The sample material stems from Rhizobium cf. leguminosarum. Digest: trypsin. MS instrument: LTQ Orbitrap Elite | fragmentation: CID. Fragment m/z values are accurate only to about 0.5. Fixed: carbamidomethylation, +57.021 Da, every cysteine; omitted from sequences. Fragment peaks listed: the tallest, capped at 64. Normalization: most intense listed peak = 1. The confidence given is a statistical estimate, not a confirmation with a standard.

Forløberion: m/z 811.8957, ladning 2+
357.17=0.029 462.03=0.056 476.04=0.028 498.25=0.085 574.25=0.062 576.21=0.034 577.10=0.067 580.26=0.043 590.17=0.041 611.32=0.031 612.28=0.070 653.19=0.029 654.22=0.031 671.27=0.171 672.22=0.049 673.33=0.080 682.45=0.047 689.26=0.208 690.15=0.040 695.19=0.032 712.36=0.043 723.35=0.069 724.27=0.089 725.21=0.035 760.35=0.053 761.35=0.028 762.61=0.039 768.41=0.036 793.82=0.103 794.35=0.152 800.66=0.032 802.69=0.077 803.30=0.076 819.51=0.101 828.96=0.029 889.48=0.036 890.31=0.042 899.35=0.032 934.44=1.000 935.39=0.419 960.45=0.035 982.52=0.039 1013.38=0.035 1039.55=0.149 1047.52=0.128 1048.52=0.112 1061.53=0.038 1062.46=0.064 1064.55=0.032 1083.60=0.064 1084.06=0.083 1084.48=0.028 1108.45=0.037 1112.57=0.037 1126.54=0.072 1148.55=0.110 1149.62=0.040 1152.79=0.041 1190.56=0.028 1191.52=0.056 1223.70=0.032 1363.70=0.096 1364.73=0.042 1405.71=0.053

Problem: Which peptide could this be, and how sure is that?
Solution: VCSQTLPIFDGETR
Estimated probability: 99%
Also possible: none

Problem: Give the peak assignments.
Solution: 577.10 is y5; 724.27 is y6; 934.44 is y8; 1047.52 is y9; 1148.55 is y10; 1363.70 is y12; 682.45 is y12 2+; 576.21 is b5; 689.26 is b6; 899.35 is b8; 673.33 is y12-H2O 2+; 671.27 is b6-H2O; 768.41 is b7-H2O; 1190.56 is a11; 690.15 is b6 isotope; 725.21 is y6 isotope; 935.39 is y8 isotope; 1149.62 is y10 isotope; 1364.73 is y12 isotope

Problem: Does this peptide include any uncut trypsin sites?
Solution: No.